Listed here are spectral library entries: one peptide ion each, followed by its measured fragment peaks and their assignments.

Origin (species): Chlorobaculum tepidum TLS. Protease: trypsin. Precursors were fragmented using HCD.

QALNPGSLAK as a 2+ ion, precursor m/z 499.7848
182.0920	18	b2-18
183.0763	4	b2-17
183.1124	7	?
197.1646	2	?
200.1027	14	b2
200.1388	5	y2-18
212.1023	2	NP internal
215.1383	3	?
218.1495	14	y2
224.1018	3	PGS-18 internal
228.1340	14	LN internal
240.1337	6	?
242.1132	9	PGS internal
252.0971	3	?
268.1653	6	?
286.6736	11	y6(2+)
295.1764	6	b3-18
296.1601	10	b3-17
296.6577	3	?
309.1926	3	?
313.1870	8	b3
316.6612	4	?
326.6683	7	?
327.2027	6	?
331.2339	6	y3
337.1870	2	?
342.7615	2	?
353.6727	2	?
355.1972	9	PGSL internal
365.1817	17	?
382.2093	4	LNPG internal
386.4117	2	?
398.2400	4	?
408.2244	4	?
409.2190	14	b4-18
410.2039	4	b4-17
413.1765	2	?
418.2663	5	y4
426.2047	3	?
426.2342	12	PGSLA internal
444.2466	3	?
475.2873	11	y5
481.7750	3	?
483.2570	3	?
490.7794	44	parent-18(2+)
554.3290	7	y6-18
569.3755	3	?
572.3401	100	y6
572.3937	3	?
611.3253	4	?
624.3338	3	?
632.3143	9	?
650.3259	11	b7-18
668.3685	3	y7-18
669.3533	4	y7-17
686.3825	21	y7
697.3520	9	?
722.0469	2	?
745.3982	4	?
763.4102	8	b8-18
799.4673	21	y8
810.4356	2	?
834.4475	12	b9-18
870.5053	9	y9
Match confidence: 0.99